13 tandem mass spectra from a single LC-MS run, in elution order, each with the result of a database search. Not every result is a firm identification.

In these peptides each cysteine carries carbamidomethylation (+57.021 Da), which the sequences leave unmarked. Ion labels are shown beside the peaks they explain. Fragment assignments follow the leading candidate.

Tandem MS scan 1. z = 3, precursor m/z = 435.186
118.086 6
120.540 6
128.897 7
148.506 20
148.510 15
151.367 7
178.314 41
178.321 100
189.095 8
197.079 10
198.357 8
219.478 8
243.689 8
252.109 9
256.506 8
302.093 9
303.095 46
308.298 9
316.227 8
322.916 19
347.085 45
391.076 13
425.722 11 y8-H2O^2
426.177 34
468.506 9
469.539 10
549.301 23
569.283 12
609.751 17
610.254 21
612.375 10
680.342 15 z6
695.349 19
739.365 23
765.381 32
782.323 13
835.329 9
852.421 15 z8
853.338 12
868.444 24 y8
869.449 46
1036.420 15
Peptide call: DCCTALASYSR
Confidence in the match: 60%

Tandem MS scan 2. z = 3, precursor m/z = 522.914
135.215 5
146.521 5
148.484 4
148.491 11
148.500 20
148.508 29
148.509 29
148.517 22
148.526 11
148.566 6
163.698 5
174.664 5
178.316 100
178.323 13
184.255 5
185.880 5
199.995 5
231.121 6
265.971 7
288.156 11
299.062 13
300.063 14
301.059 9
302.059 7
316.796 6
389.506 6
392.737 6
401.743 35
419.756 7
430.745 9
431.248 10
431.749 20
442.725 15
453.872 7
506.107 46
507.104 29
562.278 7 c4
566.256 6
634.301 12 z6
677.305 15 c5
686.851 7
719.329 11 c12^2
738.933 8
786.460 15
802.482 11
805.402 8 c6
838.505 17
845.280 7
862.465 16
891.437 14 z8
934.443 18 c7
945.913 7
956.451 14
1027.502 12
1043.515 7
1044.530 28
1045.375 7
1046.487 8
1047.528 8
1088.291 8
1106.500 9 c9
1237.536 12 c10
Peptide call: FYHPDKEDGMLSK
Confidence in the match: 90%
Monoisotopic mass: 1565.7184 Da; Protein match: Complement C3 (C3, Q2UVX4); Location: 1490-1502; Taxon: Bos taurus

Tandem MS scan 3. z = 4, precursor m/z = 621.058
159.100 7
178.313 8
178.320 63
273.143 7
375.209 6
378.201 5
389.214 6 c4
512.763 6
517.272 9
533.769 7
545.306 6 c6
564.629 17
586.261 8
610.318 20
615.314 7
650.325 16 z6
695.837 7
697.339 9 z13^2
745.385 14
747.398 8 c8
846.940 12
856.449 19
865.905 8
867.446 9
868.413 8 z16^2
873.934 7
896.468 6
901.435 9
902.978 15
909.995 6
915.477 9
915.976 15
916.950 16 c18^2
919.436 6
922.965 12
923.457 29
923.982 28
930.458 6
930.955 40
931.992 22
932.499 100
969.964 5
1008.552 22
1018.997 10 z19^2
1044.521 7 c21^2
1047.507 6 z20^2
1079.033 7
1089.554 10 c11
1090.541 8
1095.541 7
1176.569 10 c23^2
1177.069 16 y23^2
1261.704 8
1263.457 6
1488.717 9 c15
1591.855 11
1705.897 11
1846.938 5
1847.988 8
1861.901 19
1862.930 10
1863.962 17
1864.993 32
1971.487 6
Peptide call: QVGSGVTTDQVQAEAKESGPTTYK
Confidence in the match: 90%
Monoisotopic mass: 2480.2031 Da

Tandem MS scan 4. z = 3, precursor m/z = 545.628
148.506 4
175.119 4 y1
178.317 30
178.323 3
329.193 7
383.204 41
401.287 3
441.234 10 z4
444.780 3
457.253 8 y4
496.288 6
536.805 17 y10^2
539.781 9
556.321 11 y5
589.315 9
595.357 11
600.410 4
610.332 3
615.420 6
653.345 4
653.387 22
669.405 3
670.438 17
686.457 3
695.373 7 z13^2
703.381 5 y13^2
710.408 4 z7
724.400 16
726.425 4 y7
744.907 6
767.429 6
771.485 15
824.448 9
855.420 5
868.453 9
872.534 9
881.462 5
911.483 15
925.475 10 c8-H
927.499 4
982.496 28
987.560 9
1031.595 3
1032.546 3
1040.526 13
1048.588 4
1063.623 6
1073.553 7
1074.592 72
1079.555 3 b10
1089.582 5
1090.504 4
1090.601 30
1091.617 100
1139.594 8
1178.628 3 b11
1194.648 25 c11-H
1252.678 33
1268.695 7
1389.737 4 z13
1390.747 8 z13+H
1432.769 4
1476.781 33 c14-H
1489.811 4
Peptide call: TQSFVAKM[+15.9949]LGVPANR
Confidence in the match: 70%
Could also be: TQSFVAKM[+15.9949]GLVPANR [20%]

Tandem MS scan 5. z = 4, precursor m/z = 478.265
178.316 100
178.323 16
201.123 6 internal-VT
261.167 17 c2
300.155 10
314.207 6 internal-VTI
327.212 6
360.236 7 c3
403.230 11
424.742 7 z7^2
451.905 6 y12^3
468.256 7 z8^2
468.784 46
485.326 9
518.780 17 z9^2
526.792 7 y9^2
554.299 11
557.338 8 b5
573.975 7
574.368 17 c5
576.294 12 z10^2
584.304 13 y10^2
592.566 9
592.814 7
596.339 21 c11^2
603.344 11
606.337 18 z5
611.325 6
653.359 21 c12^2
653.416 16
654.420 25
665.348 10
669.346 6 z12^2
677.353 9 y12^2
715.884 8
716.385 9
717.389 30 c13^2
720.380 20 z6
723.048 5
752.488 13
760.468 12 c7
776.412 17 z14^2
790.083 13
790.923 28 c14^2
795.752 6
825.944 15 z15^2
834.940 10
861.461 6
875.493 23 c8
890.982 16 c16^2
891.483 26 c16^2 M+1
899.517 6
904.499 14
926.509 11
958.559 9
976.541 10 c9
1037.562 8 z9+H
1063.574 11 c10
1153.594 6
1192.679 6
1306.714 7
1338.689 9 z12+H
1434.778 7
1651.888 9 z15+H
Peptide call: SRVTISVDTSKNQFSLK
Confidence in the match: 99%
Monoisotopic mass: 1909.0269 Da

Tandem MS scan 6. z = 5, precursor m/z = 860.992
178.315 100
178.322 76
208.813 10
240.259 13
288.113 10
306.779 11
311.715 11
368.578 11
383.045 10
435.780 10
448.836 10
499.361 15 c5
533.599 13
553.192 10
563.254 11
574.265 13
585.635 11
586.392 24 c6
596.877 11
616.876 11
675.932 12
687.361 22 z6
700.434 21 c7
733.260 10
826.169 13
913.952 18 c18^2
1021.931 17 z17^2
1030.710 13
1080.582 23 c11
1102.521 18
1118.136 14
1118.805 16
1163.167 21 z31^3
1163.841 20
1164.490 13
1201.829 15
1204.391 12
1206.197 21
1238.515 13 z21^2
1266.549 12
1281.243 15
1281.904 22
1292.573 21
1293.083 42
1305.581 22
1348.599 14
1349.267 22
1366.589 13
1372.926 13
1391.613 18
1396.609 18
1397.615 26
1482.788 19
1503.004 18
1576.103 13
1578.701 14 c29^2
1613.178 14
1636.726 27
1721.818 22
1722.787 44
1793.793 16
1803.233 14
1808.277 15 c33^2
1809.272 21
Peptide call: VAVIVSNDHAGKLCGACGNFDGDQTNDWHDSQEKPAMEK
Confidence in the match: 60%

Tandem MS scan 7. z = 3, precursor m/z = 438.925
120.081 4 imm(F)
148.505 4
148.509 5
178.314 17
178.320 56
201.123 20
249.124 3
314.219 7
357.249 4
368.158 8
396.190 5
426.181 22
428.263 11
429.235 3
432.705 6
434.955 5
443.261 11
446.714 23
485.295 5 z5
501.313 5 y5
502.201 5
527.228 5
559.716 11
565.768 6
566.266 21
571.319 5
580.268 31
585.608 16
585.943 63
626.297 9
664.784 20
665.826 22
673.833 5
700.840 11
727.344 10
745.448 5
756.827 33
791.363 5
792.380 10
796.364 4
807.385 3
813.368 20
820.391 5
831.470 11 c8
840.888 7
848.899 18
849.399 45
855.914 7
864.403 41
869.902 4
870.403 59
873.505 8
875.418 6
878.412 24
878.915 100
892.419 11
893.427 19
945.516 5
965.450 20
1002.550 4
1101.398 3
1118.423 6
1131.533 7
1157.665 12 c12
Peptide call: GSLALQPFLVGGR
Confidence in the match: 80%

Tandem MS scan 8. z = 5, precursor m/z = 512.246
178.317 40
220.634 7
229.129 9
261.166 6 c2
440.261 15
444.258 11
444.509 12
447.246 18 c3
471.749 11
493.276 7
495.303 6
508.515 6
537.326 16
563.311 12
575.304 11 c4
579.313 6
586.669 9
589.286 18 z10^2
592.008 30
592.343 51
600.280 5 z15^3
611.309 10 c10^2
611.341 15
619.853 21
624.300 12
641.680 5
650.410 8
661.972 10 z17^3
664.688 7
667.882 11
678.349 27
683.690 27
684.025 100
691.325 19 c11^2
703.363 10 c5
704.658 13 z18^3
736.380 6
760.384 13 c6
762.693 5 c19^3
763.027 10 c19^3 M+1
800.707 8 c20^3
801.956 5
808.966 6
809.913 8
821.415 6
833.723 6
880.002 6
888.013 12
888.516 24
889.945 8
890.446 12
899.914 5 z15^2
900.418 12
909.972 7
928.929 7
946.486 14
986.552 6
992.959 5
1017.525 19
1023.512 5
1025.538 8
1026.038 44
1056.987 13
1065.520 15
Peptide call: SRWQQGNIFSCSVMHEALHNR
Confidence in the match: 90%
Monoisotopic mass: 2556.1863 Da; Protein match: Immunoglobulin heavy constant gamma 3 (IGHG3, P01860); Location: 345-365; Taxon: Homo sapiens

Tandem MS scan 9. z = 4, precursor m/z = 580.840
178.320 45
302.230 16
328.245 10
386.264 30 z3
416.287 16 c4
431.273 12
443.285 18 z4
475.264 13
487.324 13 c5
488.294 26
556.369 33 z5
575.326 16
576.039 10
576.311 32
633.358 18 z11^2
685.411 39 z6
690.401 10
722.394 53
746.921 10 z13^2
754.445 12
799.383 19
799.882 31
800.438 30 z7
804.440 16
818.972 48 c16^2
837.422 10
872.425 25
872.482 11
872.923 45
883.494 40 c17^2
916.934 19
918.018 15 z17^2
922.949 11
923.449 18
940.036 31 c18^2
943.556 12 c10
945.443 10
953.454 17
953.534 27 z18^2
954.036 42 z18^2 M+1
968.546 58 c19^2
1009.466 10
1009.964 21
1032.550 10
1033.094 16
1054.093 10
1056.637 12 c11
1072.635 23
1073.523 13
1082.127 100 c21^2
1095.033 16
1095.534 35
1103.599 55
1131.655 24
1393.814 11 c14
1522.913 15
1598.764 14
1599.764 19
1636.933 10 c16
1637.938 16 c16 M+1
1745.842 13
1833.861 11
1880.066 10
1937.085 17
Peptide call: VVTVAALGTNISIHKDEIGKVR
Confidence in the match: 99%
Monoisotopic mass: 2319.3274 Da; Protein match: IgGFc-binding protein (FCGBP, Q9Y6R7); Taxon: Homo sapiens

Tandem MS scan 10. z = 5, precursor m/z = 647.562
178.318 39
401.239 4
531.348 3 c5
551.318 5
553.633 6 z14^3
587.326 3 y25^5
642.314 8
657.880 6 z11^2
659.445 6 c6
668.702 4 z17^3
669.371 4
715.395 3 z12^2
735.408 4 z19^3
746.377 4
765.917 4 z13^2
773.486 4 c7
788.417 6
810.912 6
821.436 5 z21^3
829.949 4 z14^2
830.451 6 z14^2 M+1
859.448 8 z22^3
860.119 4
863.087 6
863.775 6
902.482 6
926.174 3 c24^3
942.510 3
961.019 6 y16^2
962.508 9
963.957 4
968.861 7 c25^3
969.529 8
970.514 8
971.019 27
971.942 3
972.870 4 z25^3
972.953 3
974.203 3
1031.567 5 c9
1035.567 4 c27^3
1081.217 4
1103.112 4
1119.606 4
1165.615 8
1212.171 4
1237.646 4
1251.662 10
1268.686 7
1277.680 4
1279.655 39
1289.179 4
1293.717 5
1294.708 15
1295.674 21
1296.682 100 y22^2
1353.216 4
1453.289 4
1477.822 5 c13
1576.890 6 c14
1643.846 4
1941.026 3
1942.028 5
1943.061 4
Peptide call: TTVLVKNEESLVFVQTDKPIYKPEQTVK
Confidence in the match: 98%
Monoisotopic mass: 3232.7595 Da; Protein match: Alpha-2-macroglobulin (A2M, Q7SIH1); Location: 118-145; Taxon: Bos taurus

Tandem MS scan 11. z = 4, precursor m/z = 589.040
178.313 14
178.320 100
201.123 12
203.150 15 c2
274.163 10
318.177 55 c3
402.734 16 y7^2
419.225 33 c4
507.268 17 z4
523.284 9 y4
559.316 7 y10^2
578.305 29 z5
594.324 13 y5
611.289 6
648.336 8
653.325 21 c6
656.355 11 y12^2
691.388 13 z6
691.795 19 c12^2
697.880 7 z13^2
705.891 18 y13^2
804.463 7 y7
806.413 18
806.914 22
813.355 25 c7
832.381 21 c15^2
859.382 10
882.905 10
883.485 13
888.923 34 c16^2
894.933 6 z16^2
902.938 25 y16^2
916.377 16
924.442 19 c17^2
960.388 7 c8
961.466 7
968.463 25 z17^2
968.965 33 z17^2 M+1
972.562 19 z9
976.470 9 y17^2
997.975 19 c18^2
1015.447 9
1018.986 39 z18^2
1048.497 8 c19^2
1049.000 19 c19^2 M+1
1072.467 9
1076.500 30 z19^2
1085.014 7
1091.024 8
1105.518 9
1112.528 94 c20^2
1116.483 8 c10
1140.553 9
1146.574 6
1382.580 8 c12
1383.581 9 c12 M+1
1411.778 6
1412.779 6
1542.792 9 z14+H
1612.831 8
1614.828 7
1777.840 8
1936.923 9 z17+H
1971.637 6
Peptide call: KGDTFSCM[+15.9949]VGHEALPLAFTQK
Confidence in the match: 99%
Monoisotopic mass: 2352.1242 Da; Protein match: Immunoglobulin heavy constant alpha 1 (IGHA1, P01876); Location: 307-327; Taxon: Homo sapiens

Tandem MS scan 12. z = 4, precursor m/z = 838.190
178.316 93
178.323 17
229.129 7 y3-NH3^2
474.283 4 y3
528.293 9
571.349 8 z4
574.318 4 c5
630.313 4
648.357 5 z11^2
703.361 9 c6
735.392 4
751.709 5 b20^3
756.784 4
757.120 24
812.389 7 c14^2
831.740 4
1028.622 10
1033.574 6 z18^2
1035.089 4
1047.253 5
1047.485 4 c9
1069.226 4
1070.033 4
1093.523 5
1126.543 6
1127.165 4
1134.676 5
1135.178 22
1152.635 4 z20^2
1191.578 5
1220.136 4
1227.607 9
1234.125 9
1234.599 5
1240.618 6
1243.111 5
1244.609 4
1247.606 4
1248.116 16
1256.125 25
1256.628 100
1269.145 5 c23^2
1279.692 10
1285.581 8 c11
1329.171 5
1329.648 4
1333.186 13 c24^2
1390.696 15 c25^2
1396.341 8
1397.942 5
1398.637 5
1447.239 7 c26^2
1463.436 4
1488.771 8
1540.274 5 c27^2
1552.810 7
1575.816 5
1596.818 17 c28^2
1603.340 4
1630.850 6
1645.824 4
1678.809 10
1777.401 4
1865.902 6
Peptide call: ETKTPECPSHTQPLGVYLLTPAVQDLWLR
Confidence in the match: 90%
Monoisotopic mass: 3348.7176 Da

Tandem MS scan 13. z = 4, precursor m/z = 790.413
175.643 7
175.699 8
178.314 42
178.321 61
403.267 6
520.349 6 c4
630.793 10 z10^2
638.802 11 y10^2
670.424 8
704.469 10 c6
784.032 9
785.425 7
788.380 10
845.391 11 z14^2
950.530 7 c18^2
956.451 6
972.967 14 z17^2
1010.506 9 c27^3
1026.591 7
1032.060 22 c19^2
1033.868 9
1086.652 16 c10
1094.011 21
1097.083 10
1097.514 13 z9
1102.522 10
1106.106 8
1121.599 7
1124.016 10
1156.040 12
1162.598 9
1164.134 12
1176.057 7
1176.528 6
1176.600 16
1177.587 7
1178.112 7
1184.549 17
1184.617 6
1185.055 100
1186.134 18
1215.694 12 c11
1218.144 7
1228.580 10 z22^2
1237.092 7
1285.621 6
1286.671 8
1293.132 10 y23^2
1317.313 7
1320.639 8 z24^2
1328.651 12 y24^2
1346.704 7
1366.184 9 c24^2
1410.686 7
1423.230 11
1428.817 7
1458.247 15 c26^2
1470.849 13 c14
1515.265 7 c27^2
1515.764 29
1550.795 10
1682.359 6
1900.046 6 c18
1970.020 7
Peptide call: LLIYAILPDGEVVGDSARYEIEHCLANK
Confidence in the match: 90%
Monoisotopic mass: 3157.6118 Da; Protein match: Alpha-2-macroglobulin (A2M, Q7SIH1); Location: 540-567; Taxon: Bos taurus

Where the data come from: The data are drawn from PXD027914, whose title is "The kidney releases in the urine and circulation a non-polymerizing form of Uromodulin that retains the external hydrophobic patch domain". This one is from Homo sapiens. Immunoprecipitation with anti-THP+EHP antibody; urea denaturation, TCEP reduction, chloroacetamide alkylation, PNGase F deglycosylation, trypsin/LysC or chymotrypsin digestion, C18 cleanup; Orbitrap Fusion Lumos (CID or EThcD) or Exploris 480 with FAIMS. Sample conditions: method: Orbitrap Fusion Lumos, trypsin digest, EThcD. The proteins underwent trypsin digestion. The method of fragmentation was EThcD.